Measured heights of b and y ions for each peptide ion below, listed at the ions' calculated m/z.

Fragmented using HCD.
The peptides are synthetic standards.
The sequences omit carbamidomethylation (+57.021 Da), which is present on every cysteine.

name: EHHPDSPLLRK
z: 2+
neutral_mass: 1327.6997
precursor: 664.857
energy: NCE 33
Mz: [147.11,267.11,404.17,463.28,531.81,591.80,600.34,626.43,713.47,828.49,925.55,1062.61]
I: [8,41,49,4,35,8,6,3,27,7,100,14]
assignment: ["y1","b2","b3","y8++","y9++","b10++","y10++","y5","y6","y7","y8","y9"]

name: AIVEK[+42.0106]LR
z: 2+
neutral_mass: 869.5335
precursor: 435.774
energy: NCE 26
Mz: [175.12,185.13,284.20,288.20,343.71,400.26,458.31,587.35,686.42,799.50]
I: [3,25,3,4,15,1,15,39,100,1]
assignment: ["y1","b2","b3","y2","y5++","y6++","y3","y4","y5","y6"]

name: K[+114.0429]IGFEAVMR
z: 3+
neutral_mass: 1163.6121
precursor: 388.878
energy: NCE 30
Mz: [175.12,203.12,238.64,306.16,356.23,405.23,413.25,476.26,560.32,605.31,689.36,752.38,760.40,809.40]
I: [41,11,2,75,9,67,29,100,20,42,15,4,8,10]
assignment: ["y1","y3++","y4++","y2","b2","y3","b3","y4","b4","y5","b5","y6","b6","y7"]

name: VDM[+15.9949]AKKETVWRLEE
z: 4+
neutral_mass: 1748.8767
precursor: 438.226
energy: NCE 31
Mz: [148.06,215.10,362.14,402.21,409.71,416.22,454.24,460.23,463.59,491.93,509.77,512.60,534.95,546.29,550.94,694.88,732.37,831.44,919.46,932.48]
I: [61,14,6,3,6,6,22,11,6,6,3,11,19,33,58,22,100,8,6,6]
assignment: ["y1","b2","b3","b10+++","b7++","y6++","b11+++","b8++","y11+++","b12+++","b9++","y12+++","b13+++","y4","y13+++","y11++","y5","y6","b8","y7"]

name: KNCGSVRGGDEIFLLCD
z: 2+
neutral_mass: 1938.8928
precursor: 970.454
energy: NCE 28
Mz: [294.08,407.16,520.24,580.76,637.30,667.31,710.84,767.38,823.92,903.93,1031.47,1160.51,1273.60,1420.66]
I: [62,19,8,4,19,8,62,100,85,31,12,8,12,8]
assignment: ["y2","y3","y4","b11++","b12++","y5","b13++","b14++","b15++","b16++","b10","b11","b12","b13"]

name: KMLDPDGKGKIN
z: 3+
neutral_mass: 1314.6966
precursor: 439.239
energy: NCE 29
Mz: [133.06,246.14,260.14,308.69,366.21,373.23,414.73,431.26,472.25,488.25,528.79,535.79,559.36,585.31,592.33,594.31,616.38,700.33,731.40,828.46,943.48]
I: [26,2,3,40,3,2,100,14,10,36,9,3,2,2,2,14,8,11,5,7,3]
assignment: ["y1","y2","b2","y6++","y7++","b3","y8++","y4","y9++","b4","y10++","b10++","y5","b5","b11++","y11++","y6","b6","y7","y8","y9"]

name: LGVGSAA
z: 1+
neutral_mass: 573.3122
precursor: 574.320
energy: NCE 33
Mz: [161.09,171.11,248.12,270.18,305.15,327.20,404.21,414.23,461.24,485.27]
I: [44,17,27,33,100,68,86,71,41,94]
assignment: ["y2","b2","y3","b3","y4","b4","y5","b5","y6","b6"]

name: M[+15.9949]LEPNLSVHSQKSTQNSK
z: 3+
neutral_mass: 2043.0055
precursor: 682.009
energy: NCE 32
Mz: [147.11,261.13,348.19,390.17,572.79,577.29,622.32,664.33,665.84,714.35,722.38,779.40,784.89,801.38,827.93,892.45,948.99,1007.51,1144.57,1243.64,1330.67]
I: [11,51,6,41,10,5,5,16,10,2,8,11,2,2,100,13,2,11,14,4,4]
assignment: ["y1","b2","y3","b3","y10++","y5","y11++","y6","y12++","b6","y13++","y14++","b14++","b7","y15++","y16++","y17++","y9","y10","y11","y12"]

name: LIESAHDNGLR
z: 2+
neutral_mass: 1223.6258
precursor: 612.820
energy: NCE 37
Mz: [175.12,227.18,288.20,345.22,356.18,356.22,391.70,435.21,443.25,459.27,499.74,556.28,574.29,711.35,766.37,782.39,869.42,937.44,998.47,1111.55]
I: [20,33,3,7,39,4,11,21,2,61,17,13,42,47,2,25,61,2,100,7]
assignment: ["y1","b2","y2","y3","y6++","b3","y7++","y8++","b4","y4","y9++","y10++","y5","y6","b7","y7","y8","b9","y9","y10"]

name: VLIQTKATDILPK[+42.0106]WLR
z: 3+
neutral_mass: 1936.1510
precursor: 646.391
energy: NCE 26
Mz: [175.12,213.16,326.24,371.22,427.77,428.27,474.28,485.78,542.32,555.35,644.39,691.91,741.44,742.44,754.48,806.46,854.52,855.53,863.01,919.55,967.61,970.56,1082.64,1083.64,1183.68,1196.72,1254.72]
I: [2,13,2,37,8,2,3,10,7,1,3,1,100,24,1,7,11,3,28,4,3,20,2,23,2,5,1]
assignment: ["y1","b2","b3","y5++","y6++","b8++","y3","b9++","b10++","b5","y4","y11++","y5","y12++","b7","y13++","y6","b8","y14++","y15++","y7","b9","y8","b10","y9","b11","y10"]